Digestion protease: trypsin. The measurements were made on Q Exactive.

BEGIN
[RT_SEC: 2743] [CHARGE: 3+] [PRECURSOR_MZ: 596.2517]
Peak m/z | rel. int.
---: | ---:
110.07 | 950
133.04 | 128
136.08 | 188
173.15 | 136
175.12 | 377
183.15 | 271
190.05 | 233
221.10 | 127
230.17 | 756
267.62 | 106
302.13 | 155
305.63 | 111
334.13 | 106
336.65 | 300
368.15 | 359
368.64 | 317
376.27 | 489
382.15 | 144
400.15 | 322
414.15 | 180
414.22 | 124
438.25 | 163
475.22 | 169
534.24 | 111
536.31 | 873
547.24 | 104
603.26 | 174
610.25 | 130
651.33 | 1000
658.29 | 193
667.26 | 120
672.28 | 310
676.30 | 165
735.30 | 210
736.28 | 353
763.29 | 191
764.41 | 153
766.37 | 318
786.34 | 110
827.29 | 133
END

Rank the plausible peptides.
[+229.1629]-S[+79.9663]DEDQHDAYLER
Estimated confidence: 99%

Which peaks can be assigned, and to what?
651.33 [y5], 110.07 [imm. H], 230.17 [intact tag], 175.12 [y1], 766.37 [y6], 658.29 [b4-H3PO4], 136.08 [imm. Y], 414.22 [b2-H3PO4], 786.34 [b5-H3PO4]

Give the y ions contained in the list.
y1, y5 and y6.

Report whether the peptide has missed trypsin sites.
None.

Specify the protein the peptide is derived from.
FACT complex subunit SSRP1 (SSRP1, Q08945), residues 444 to 455.

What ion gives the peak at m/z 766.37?
m/z 766.37 is y6: the last 6 residues (DAYLER), charge 1+.